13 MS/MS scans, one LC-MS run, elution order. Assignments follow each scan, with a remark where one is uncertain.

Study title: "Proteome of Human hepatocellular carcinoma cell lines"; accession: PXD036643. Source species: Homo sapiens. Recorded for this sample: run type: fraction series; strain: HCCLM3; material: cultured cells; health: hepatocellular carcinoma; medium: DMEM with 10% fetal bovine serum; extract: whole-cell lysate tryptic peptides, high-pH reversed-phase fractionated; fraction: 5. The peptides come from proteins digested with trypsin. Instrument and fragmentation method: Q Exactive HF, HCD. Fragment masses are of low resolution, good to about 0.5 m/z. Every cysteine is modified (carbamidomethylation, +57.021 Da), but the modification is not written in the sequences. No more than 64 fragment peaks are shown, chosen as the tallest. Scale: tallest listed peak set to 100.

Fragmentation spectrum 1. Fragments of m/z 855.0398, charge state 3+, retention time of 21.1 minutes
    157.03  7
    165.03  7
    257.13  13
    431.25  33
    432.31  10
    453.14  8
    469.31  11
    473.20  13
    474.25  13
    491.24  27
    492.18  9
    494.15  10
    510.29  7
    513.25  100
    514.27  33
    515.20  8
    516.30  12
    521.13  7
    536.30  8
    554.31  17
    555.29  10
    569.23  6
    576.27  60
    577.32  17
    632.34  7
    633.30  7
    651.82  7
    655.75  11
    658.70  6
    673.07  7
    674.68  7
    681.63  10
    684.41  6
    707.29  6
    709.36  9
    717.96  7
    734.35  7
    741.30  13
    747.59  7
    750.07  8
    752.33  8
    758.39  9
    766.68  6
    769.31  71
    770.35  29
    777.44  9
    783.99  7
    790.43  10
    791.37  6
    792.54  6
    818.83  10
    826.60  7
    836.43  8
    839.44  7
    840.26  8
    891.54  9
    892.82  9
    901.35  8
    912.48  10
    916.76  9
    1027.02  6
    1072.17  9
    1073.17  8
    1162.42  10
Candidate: unassigned
Precursor neutral mass: 2562.098 Da

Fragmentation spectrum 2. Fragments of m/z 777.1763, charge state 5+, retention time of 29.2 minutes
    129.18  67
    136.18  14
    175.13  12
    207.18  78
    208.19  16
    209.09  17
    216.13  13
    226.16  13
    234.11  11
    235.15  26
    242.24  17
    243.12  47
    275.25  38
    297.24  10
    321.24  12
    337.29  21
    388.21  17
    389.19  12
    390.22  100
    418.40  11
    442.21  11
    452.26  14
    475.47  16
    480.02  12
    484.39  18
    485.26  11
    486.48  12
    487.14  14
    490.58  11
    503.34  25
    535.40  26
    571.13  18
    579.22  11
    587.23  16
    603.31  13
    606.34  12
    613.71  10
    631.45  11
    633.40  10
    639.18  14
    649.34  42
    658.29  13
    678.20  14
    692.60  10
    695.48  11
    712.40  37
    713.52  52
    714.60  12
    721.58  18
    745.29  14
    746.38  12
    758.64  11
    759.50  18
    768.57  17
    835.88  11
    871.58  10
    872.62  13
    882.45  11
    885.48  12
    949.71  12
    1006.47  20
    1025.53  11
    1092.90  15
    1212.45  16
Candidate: SFENKPPAHIAASHLSEPAKPAHSQNQSNFSSYSSK via the M+1 peak (confidence 70%); SFENKPPAHIAASHLSEPAKPAHSQN[+0.9840]QSNFSSYSSK (confidence 10%)
Precursor neutral mass: 3880.845 Da (M+1 peak)
Ion assignments (first sequence):
129.18  y(1)-H2O
136.18  imm(Y)
207.18  a(2)
216.13  y(2)-H2O
234.11  y(2)
235.15  b(2)
243.12  y(4)++
321.24  y(3)
484.39  y(4)
571.13  y(5)
606.34  b(5)
658.29  y(6)
871.58  b(8)
1006.47  y(9)
1092.90  y(31)+++

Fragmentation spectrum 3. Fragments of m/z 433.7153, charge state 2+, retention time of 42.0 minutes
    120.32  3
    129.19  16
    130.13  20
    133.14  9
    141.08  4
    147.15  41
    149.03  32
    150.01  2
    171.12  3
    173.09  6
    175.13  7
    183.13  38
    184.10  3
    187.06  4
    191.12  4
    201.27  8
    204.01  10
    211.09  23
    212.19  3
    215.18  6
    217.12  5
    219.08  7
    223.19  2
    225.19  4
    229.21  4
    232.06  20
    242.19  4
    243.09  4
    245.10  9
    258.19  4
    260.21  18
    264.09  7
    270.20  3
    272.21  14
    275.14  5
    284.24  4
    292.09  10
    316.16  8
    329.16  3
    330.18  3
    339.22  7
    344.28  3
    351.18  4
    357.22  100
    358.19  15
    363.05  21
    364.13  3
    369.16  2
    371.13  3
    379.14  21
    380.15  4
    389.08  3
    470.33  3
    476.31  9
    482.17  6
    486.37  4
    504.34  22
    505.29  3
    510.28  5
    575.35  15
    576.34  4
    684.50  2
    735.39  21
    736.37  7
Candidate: MCAFPIK (confidence 99%)
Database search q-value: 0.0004; Source protein: Hepatocyte growth factor receptor (MET, P08581); Location: 362-368; Precursor neutral mass: 865.416 Da
Ion assignments:
129.19  y(1)-H2O
130.13  y(1)-NH3
147.15  y(1)
242.19  y(2)-H2O
260.21  y(2)
264.09  a(2)
292.09  b(2)
339.22  y(3)-H2O
357.22  y(3)
358.19  y(3) iso1
363.05  b(3)
364.13  b(3) iso1
482.17  a(4)
504.34  y(4)
505.29  y(4) iso1
510.28  b(4)
575.35  y(5)
576.34  y(5) iso1
735.39  y(6)
736.37  y(6) iso1

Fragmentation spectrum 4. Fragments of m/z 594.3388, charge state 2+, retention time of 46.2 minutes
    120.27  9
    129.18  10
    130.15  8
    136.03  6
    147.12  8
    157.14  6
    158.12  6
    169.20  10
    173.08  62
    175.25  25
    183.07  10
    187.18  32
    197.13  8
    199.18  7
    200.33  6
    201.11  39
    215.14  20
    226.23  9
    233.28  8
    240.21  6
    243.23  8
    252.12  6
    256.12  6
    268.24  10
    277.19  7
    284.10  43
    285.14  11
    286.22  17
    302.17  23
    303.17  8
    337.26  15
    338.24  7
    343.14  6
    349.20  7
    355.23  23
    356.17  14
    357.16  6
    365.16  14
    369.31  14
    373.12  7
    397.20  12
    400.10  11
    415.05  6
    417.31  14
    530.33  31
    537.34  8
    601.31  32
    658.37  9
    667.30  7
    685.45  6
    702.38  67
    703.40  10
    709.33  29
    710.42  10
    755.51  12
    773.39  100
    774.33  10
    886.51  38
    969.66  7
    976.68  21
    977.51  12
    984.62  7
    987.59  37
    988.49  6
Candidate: SLTLATAINQR (confidence 99%)
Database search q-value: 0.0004; Source protein: E3 ubiquitin-protein ligase RNF213 (RNF213, Q63HN8); Location: 1533-1543; Precursor neutral mass: 1186.663 Da
Ion assignments:
157.14  y(1)-H2O
158.12  y(1)-NH3
173.08  a(2)
175.25  y(1)
183.07  b(2)-H2O
201.11  b(2)
284.10  b(3)-H2O
286.22  y(2)-NH3
302.17  b(3)
303.17  y(2)
397.20  b(4)-H2O
400.10  y(3)-NH3
417.31  y(3)
530.33  y(4)
601.31  y(5)
658.37  b(7)
685.45  y(6)-NH3
702.38  y(6)
703.40  y(6) iso1
755.51  y(7)-H2O
773.39  y(7)
774.33  y(7) iso1
886.51  y(8)
969.66  y(9)-H2O
987.59  y(9)
988.49  y(9) iso1

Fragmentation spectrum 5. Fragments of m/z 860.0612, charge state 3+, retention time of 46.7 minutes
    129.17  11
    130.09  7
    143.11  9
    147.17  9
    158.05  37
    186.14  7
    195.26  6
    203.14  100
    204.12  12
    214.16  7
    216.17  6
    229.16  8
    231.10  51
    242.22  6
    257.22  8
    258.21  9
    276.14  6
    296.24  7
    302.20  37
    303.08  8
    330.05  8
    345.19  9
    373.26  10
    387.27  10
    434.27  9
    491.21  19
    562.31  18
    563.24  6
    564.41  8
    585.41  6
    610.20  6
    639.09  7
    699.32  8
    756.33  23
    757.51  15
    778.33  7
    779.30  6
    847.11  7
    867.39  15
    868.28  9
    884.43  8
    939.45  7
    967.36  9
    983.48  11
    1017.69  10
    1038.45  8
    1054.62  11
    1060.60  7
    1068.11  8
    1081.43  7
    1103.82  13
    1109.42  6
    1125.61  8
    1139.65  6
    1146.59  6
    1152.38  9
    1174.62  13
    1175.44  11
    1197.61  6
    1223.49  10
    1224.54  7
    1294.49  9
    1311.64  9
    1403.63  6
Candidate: MVAAATNNLCEAANAAVQGHASQEK and a sodium ion in place of a proton (+21.982 Da), position not fixed by the fragments (confidence 90%)
Source protein: Talin-1 (TLN1, Q9Y490); Location: 2399-2423; Precursor neutral mass: 2577.162 Da
Ion assignments:
129.17  y(1)-H2O
147.17  y(1)
203.14  a(2)
231.10  b(2)
258.21  y(2)-H2O
276.14  y(2)
302.20  b(3)
345.19  a(4)
373.26  b(4)
387.27  y(3)-NH3 or b(8)++
491.21  y(4)
562.31  y(5)
699.32  y(6)
756.33  y(7)
847.11  y(16)++
867.39  y(8)-NH3
868.28  y(8)-NH3 iso1
884.43  y(8)
983.48  y(9)
1017.69  y(19)++
1054.62  y(10)
1068.11  y(20)++
1103.82  y(21)++
1125.61  y(11)
1152.38  b(23)++
1174.62  y(23)++
1197.61  b(11)

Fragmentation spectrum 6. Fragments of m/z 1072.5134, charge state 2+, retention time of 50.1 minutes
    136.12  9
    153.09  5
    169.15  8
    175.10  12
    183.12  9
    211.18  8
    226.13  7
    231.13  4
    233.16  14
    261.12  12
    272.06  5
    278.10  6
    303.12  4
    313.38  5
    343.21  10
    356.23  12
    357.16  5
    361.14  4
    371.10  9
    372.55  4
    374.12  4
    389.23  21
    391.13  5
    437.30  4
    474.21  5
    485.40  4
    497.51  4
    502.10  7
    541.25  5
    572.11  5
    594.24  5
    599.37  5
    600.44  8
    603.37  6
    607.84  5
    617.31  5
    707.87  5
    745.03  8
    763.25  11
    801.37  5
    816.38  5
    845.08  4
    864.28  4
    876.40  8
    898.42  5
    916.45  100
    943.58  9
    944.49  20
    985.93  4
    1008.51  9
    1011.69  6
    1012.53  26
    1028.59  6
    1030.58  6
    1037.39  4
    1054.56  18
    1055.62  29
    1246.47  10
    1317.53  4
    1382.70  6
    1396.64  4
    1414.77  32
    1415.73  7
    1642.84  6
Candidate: IPYQPMPASSPVICAGGQDR (confidence 99%)
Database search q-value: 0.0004; Source protein: Poly(rC)-binding protein 1 (PCBP1, Q15365); Location: 181-200; Precursor neutral mass: 2143.012 Da
Ion assignments:
136.12  imm(Y)
175.10  y(1)
183.12  a(2)
211.18  b(2)
272.06  y(2)-H2O
356.23  b(3)-H2O
374.12  b(3)
474.21  a(4)
485.40  b(4)-NH3
502.10  b(4)
599.37  b(5)
603.37  y(6)
707.87  y(14)++
763.25  y(7)
876.40  y(8)
898.42  b(8)
1054.56  b(10)-H2O or y(10)-H2O
1055.62  b(10)-NH3 or y(10)-NH3
1246.47  y(12)
1317.53  y(13)
1396.64  y(14)-H2O
1414.77  y(14)
1415.73  y(14) iso1
1642.84  y(16)

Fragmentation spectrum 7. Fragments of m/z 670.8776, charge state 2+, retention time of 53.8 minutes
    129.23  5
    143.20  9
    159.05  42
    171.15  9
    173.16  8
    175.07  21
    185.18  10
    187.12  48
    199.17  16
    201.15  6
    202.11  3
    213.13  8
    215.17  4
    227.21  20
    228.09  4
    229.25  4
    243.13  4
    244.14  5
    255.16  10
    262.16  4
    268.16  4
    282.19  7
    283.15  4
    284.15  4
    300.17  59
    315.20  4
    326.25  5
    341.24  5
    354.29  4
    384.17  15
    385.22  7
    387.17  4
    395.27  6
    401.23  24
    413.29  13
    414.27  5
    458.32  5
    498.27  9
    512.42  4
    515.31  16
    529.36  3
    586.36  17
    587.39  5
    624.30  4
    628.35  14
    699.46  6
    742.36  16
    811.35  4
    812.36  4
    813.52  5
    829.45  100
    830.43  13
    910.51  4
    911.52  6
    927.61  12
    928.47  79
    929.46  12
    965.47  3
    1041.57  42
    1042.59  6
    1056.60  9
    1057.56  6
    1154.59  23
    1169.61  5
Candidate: AVLEN[+0.9840]NLGAAVLR (confidence 95%)
Source protein: Methionine adenosyltransferase 2 subunit beta (MAT2B, Q9NZL9); Location: 169-181; Precursor neutral mass: 1339.741 Da
Ion assignments:
143.20  a(2)
171.15  b(2)
175.07  y(1)
387.17  y(3)
395.27  b(4)-H2O
413.29  b(4)
414.27  b(4) iso1
458.32  y(4)
512.42  y(5)-NH3
529.36  y(5)
586.36  y(6)
587.39  y(6) iso1
624.30  b(6)-H2O
699.46  y(7)
812.36  b(8)
813.52  y(8)
910.51  y(9)-H2O
911.52  y(9)-NH3
928.47  y(9)
929.46  y(9) iso1

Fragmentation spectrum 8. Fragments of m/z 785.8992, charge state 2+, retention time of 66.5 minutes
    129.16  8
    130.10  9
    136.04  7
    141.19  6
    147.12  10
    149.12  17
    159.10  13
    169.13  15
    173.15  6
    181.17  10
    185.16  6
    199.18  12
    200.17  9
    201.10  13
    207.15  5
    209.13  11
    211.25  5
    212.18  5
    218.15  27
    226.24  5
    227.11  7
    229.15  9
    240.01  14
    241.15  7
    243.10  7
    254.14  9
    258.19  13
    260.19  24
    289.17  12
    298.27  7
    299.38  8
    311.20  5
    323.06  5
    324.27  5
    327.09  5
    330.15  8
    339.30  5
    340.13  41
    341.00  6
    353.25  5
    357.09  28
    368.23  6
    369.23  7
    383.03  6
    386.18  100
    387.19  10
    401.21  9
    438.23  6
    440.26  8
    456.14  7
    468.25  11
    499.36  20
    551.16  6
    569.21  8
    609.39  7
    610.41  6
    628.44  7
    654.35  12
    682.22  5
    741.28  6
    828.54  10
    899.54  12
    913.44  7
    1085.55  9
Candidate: EPMQWASLELPAAK (confidence 99%)
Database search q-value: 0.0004; Source protein: Cysteine and histidine-rich domain-containing protein 1 (CHORDC1, Q9UHD1); Location: 308-321; Precursor neutral mass: 1569.784 Da
Ion assignments:
129.16  y(1)-H2O
130.10  y(1)-NH3
147.12  y(1)
159.10  imm(W)
199.18  a(2)
201.10  y(2)-NH3
209.13  b(2)-H2O
218.15  y(2)
227.11  b(2)
289.17  y(3)
330.15  a(3)
340.13  b(3)-H2O
368.23  y(4)-H2O
369.23  y(4)-NH3
386.18  y(4)
387.19  y(4) iso1
468.25  b(4)-H2O
499.36  y(5)
628.44  y(6)
654.35  b(5)-H2O
828.54  y(8)
899.54  y(9)
1085.55  y(10)

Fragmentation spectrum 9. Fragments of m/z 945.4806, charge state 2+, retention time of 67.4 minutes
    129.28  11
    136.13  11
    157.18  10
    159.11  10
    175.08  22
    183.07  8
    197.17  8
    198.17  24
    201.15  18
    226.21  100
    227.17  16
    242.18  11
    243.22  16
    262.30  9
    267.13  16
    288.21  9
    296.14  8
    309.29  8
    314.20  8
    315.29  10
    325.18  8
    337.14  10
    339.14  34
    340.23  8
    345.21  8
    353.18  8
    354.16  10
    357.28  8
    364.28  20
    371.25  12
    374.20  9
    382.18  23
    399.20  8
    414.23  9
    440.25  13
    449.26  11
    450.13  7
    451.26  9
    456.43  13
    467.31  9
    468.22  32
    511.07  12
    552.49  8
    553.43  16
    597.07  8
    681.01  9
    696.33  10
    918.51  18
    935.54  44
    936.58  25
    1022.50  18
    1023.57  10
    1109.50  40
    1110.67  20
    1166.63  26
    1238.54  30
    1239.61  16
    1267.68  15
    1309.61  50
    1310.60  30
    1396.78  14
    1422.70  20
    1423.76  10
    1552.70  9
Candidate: PQLELAESSPAASFLSSR (confidence 99%)
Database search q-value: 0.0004; Source protein: 2-(3-amino-3-carboxypropyl)histidine synthase subunit 2 (DPH2, Q9BQC3); Location: 438-455; Precursor neutral mass: 1888.947 Da
Ion assignments:
157.18  y(1)-H2O
175.08  y(1)
198.17  a(2)
226.21  b(2)
339.14  b(3)
440.25  a(4)
451.26  b(4)-NH3
468.22  b(4)
696.33  y(6)
918.51  y(9)-NH3
935.54  y(9)
1022.50  y(10)
1023.57  y(10) iso1
1109.50  y(11)
1110.67  y(11) iso1
1166.63  a(12)
1238.54  y(12)
1239.61  y(12) iso1
1309.61  y(13)
1310.60  y(13) iso1
1422.70  y(14)
1423.76  y(14) iso1

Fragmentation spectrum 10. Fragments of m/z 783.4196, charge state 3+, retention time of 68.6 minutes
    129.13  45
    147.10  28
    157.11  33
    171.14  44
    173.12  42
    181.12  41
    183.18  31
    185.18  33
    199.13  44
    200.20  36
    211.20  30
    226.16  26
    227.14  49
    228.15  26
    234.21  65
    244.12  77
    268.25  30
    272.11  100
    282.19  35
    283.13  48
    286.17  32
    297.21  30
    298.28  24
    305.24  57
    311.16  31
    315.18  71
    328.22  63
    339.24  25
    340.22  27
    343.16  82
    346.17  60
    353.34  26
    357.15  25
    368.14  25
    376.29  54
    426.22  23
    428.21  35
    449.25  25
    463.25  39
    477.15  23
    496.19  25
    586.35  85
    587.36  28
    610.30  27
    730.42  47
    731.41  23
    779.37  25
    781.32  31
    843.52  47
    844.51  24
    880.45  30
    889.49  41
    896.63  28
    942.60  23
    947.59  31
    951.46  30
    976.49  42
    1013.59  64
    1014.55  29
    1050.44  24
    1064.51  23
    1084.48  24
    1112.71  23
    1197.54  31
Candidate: N[+0.9840]GVALTALDQDHVAVLGSPLAASK (confidence 99%)
Source protein: Nucleolar protein 11 (NOL11, Q9H8H0); Location: 261-284; Precursor neutral mass: 2347.237 Da
Ion assignments:
129.13  y(1)-H2O
147.10  y(1)
173.12  b(2)
234.21  y(2)
244.12  a(3)
272.11  b(3)
305.24  y(3)
343.16  b(4)
376.29  y(4)
586.35  y(6)
587.36  y(6) iso1
730.42  y(8)
731.41  y(8) iso1
843.52  y(9)
844.51  y(9) iso1
896.63  y(18)++
942.60  y(10)
1013.59  y(11)
1014.55  y(11) iso1
1112.71  y(12)

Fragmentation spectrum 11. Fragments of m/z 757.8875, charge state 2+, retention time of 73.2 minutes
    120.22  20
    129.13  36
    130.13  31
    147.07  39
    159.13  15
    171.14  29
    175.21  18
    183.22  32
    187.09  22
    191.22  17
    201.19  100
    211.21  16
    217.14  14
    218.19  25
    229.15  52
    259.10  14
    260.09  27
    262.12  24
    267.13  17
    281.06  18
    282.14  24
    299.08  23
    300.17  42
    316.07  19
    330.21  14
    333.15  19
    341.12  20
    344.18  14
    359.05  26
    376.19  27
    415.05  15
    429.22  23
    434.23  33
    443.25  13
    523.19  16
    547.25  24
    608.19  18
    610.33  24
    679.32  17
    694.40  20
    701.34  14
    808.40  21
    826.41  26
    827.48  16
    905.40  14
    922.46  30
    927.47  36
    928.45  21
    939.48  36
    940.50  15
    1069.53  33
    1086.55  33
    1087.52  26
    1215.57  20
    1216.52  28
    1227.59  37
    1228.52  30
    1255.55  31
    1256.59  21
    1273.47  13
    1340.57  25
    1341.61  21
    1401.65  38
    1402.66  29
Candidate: IGEEFLTDLSQLK with a sodium ion in place of a proton (+21.982 Da) (unlocalised) (confidence 90%)
Source protein: Glycogen phosphorylase, brain form (PYGB, P11216); Location: 508-520; Precursor neutral mass: 1513.760 Da
Ion assignments:
129.13  y(1)-H2O
147.07  y(1)
171.14  b(2)
260.09  y(2)
282.14  b(3)-H2O
300.17  b(3)
429.22  b(4)
701.34  y(12)++
808.40  y(7)-H2O
826.41  y(7)
827.48  y(7) iso1
922.46  y(8)-NH3
927.47  b(8)
928.45  b(8) iso1
939.48  y(8)
940.50  y(8) iso1
1069.53  y(9)-NH3
1086.55  y(9)
1087.52  y(9) iso1
1215.57  y(10)
1255.55  b(11)
1256.59  b(11) iso1
1401.65  y(12)
1402.66  y(12) iso1

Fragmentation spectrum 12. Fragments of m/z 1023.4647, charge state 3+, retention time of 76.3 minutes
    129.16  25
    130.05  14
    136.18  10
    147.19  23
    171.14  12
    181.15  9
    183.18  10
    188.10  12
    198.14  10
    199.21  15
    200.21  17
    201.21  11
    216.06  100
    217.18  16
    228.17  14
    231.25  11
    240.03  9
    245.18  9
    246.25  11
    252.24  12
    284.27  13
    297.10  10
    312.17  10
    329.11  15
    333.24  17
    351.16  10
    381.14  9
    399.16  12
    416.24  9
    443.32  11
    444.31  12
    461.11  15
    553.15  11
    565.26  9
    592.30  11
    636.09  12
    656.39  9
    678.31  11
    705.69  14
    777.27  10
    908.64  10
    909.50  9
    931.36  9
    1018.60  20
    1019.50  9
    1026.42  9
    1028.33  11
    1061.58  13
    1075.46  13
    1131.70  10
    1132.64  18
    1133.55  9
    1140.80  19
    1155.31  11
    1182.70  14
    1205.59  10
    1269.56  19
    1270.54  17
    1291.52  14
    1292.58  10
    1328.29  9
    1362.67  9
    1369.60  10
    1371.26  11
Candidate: TNISDEESEQATEMLVHNAQNLMQSVK with a sodium ion in place of a proton (+21.982 Da) (unlocalised) (confidence 90%)
Source protein: Vinculin (VCL, P18206); Location: 1077-1103; Precursor neutral mass: 3067.372 Da
Ion assignments:
129.16  y(1)-H2O
147.19  y(1)
188.10  a(2)
198.14  b(2)-H2O
216.06  b(2)
228.17  y(2)-H2O
231.25  y(4)++
246.25  y(2)
312.17  b(3)-NH3
329.11  b(3)
333.24  y(3)
399.16  b(4)-NH3
416.24  b(4)
443.32  y(4)-H2O
444.31  y(4)-NH3
461.11  y(4)
592.30  y(5)
1018.60  y(9)
1019.50  y(9) iso1
1026.42  b(18)++
1061.58  b(19)++
1132.64  y(10)
1133.55  y(10) iso1
1140.80  y(20)++
1155.31  b(10)
1182.70  b(21)++
1269.56  y(11) or y(22)++

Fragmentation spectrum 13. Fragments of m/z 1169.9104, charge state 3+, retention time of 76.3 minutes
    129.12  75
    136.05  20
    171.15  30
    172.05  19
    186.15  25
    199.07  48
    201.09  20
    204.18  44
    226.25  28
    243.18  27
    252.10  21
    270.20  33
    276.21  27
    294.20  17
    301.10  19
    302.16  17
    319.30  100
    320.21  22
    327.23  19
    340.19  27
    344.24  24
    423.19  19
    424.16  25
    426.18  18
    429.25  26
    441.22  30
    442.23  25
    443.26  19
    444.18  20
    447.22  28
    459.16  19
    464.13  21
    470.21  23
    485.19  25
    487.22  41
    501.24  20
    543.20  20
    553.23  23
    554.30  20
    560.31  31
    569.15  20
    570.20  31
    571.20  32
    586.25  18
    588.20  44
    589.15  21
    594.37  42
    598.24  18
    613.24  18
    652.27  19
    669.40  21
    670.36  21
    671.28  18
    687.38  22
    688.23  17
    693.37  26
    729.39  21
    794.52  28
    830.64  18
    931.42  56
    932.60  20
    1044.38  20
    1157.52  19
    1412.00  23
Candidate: TPAGNFVTLEEGKGDLEEYGQDLLHTVFKN[+0.9840]GK (confidence 98%)
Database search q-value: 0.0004; Source protein: Nicotinamide phosphoribosyltransferase (NAMPT, P43490); Location: 435-466; Precursor neutral mass: 3506.709 Da
Ion assignments:
129.12  y(1)-H2O
136.05  imm(Y)
171.15  a(2)
186.15  y(2)-H2O
199.07  b(2)
204.18  y(2)
252.10  b(3)-H2O
270.20  b(3)
319.30  y(3)
327.23  b(4)
423.19  b(5)-H2O
424.16  b(5)-NH3
429.25  y(4)-H2O
441.22  b(5)
447.22  y(4)
560.31  a(6)
570.20  b(6)-H2O
588.20  b(6)
589.15  b(6) iso1
594.37  y(5)
669.40  b(7)-H2O
687.38  b(7)
693.37  y(6)
729.39  y(13)++
794.52  y(7)
931.42  y(8)
932.60  y(8) iso1